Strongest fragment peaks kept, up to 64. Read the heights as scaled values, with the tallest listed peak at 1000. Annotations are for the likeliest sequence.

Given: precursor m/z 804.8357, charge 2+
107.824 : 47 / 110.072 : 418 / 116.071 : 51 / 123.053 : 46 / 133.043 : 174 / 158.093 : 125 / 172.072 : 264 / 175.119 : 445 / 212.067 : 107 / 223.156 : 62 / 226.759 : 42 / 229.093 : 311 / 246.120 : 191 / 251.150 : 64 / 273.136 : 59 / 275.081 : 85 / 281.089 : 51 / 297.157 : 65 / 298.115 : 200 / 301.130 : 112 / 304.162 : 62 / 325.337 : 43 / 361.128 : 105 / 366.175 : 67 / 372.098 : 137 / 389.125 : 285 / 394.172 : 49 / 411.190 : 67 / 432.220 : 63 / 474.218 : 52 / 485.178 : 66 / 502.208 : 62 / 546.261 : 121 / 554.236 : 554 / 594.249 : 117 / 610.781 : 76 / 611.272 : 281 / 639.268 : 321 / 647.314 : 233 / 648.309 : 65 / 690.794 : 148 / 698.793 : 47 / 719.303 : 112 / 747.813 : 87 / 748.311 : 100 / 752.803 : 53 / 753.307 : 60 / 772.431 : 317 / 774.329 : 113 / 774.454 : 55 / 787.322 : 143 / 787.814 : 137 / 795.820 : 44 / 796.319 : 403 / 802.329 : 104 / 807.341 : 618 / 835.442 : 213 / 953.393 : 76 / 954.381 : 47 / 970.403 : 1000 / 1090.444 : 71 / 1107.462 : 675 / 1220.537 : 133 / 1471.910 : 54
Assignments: y1 +R = 175.12 | y2 +E = 304.16 | y3 +Q = 432.22 | y4 +N = 546.26 | y5 +T = 647.31 | y6 +C[Carbamidomethyl] = 807.34 | y7 +Y = 970.40 | y8 +H = 1107.46 | y8++ = 554.24 | y9 +L = 1220.54 | y9++ = 610.78 | y10++ +C[Carbamidomethyl] = 690.79 | y11++ +G = 719.30 | y12++ +G = 747.81 | b2 +NG = 172.07 | b3 +G = 229.09 | b4 +C[Carbamidomethyl] = 389.13 | b5 +L = 502.21 | b6 +H = 639.27 | b7 +Y = 802.33 | y1-NH3 = 158.09 | y8-NH3 = 1090.44 | b3-NH3 = 212.07 | b4-NH3 = 372.10 | b5-NH3 = 485.18 | a4 = 361.13 | a6 = 611.27 | parent-NH3++ = 796.32 | int. LH-CO = 223.16 | int. LH = 251.15 | int. HY-CO = 273.14 | int. GGC[Carbamidomethyl] = 275.08 | int. HY = 301.13 | immonium H = 110.07 | immonium C(cam) = 133.04 | y12++ M+1 = 748.31
Best candidate: NGGC[Carbamidomethyl]LHYC[Carbamidomethyl]TNQER
Est. probability: 99%
Formula: C63H97N23O23S2
Bond coverage: 12 of 12
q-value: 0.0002
Observed mass: 1607.657 Da
Order not fixed by the main ion series: none

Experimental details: Sample organism: Salmo salar. Naive Atlantic salmon were challenged with the amoeba Paramoeba perurans, the cause of amoebic gill disease, and gill and serum were sampled from unchallenged controls and at 2, 3, 4, 7, 9, 11 and 14 days post-inoculation (four fish per timepoint). Label-free proteomics compared each timepoint with naive controls to characterise the early host immune response. This deposit holds serum runs only. The sample: material: blood serum. Enzymatic digestion was performed using trypsin. These are HCD spectra acquired on Q Exactive.